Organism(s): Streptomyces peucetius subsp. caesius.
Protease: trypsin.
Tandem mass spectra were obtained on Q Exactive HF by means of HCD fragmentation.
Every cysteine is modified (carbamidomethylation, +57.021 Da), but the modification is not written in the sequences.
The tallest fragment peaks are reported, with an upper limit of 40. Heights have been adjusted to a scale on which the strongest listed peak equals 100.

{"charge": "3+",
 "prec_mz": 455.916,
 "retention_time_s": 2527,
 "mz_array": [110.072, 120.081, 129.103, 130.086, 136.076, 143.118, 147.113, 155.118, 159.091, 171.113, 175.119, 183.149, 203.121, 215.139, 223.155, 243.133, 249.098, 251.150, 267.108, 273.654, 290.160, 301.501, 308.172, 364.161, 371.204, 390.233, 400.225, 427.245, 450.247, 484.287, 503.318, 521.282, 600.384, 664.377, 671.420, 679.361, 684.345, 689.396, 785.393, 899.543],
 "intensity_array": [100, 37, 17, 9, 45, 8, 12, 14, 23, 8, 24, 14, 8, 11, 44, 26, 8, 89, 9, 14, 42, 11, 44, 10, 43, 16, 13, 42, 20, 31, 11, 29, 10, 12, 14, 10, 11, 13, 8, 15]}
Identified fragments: y1 = 175.12, y3 = 450.25, y4 = 521.28, y5 = 684.35, y6 = 785.39, b3 = 371.20, b4 = 484.29, b2-NH3 2+ = 120.08, b6-H2O = 664.38, imm Y = 136.08
ID: RVDLPTYAFQR, probability 0.99
Mods: none
Matched intensity: 28%
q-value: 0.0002
Order not fixed by the main ion series: R1-D3, F9-Q10